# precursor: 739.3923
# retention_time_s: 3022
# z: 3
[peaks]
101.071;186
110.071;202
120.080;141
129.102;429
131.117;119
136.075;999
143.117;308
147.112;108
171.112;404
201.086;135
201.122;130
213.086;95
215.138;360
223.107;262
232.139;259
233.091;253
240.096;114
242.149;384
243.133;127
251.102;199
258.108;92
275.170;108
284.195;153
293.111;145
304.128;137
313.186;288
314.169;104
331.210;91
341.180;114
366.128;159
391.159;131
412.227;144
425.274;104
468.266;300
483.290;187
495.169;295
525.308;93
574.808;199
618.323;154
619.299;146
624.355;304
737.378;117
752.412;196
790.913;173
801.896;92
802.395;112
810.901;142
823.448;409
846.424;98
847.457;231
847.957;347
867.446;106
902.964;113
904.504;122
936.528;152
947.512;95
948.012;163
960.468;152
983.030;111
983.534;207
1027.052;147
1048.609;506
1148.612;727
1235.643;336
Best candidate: AVLQAIEQQSPDIAQGVHVGR (90%)
Modifications: none
Calculated mass: 2215.1709 Da
Backbone bonds with an ion: 14 of 20
From protein: methionine adenosyltransferase (LOC116307150, A0A6P8J0X4)
Observed mass: 2215.155 Da
Peptide ends: one end was not made by the enzyme
Fragment ions: 232.139 is y2, 331.210 is y3, 468.266 is y4, 624.355 is y6, 752.412 is y7, 823.448 is y8, 412.227 is y8^2+, 936.528 is y9, 1148.612 is y11, 574.808 is y11^2+, 1235.643 is y12, 618.323 is y12^2+, 810.901 is y15^2+, 867.446 is y16^2+, 902.964 is y17^2+, 171.112 is b2, 284.195 is b3, 483.290 is b5, 737.378 is y14-H2O^2+, 801.896 is y15-H2O^2+, 802.395 is y15-NH3^2+, 143.117 is a2, 313.186 is LQA internal, 314.169 is AIE internal, 101.071 is imm(Q), 110.071 is imm(H)

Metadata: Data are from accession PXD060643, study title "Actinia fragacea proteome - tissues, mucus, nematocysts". Sample organism: Actinia fragacea. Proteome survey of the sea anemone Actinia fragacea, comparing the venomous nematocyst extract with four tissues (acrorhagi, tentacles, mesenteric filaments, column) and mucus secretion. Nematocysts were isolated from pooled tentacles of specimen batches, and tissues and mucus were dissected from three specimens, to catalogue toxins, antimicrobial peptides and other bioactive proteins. Recorded for this sample: extract: SDT buffer protein extract, trypsin digest. The peptides come from proteins digested with trypsin. MS instrument: Q Exactive HF.